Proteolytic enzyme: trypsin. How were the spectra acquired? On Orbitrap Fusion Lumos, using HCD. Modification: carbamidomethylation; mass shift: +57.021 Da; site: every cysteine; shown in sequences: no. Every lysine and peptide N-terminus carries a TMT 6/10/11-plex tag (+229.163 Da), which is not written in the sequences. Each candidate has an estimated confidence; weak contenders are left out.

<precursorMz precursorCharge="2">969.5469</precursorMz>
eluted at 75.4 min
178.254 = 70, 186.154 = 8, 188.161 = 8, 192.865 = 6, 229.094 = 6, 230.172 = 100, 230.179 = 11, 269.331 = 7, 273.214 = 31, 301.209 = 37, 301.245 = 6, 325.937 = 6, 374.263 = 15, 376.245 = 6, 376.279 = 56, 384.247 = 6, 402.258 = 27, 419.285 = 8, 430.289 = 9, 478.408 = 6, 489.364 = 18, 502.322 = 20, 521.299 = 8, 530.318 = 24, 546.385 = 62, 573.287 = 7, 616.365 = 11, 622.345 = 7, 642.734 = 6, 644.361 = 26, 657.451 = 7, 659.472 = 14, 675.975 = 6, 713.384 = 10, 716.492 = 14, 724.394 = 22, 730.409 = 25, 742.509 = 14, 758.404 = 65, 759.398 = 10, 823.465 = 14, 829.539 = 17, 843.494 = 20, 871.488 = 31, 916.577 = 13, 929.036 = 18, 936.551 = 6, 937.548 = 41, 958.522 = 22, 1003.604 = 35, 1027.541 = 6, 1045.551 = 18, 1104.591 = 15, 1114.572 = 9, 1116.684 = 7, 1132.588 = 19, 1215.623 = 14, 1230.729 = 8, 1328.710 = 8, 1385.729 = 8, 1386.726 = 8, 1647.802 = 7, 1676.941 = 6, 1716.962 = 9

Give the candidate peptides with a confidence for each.
ATQNNISSSM(+15.99)IGLK (prob. 99%)

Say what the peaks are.
376.279 -> y1 | 489.364 -> y2 | 546.385 -> y3 | 659.472 -> y4 | 301.209 -> b1 | 402.258 -> b2 | 530.318 -> b3 | 644.361 -> b4 | 758.404 -> b5 | 871.488 -> b6 | 958.522 -> b7 | 1045.551 -> b8 | 1132.588 -> b9 | 742.509 -> y5-CH4SO | 829.539 -> y6-CH4SO | 916.577 -> y7-CH4SO | 1003.604 -> y8-CH4SO | 1116.684 -> y9-CH4SO | 1230.729 -> y10-CH4SO | 384.247 -> b2-H2O | 1027.541 -> b8-H2O | 1114.572 -> b9-H2O | 1215.623 -> b10-CH4SO | 1328.710 -> b11-CH4SO | 1385.729 -> b12-CH4SO | 273.214 -> a1 | 374.263 -> a2 | 502.322 -> a3 | 616.365 -> a4 | 730.409 -> a5 | 843.494 -> a6 | 1104.591 -> a9 | 937.548 -> p-CH4SO(2+) | 229.094 -> internal NN | 230.172 -> intact tag | 1386.726 -> b12-CH4SO 13C

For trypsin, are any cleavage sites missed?
None.

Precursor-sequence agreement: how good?
Theoretical m/z = 969.5402, thus error = +7.0 ppm.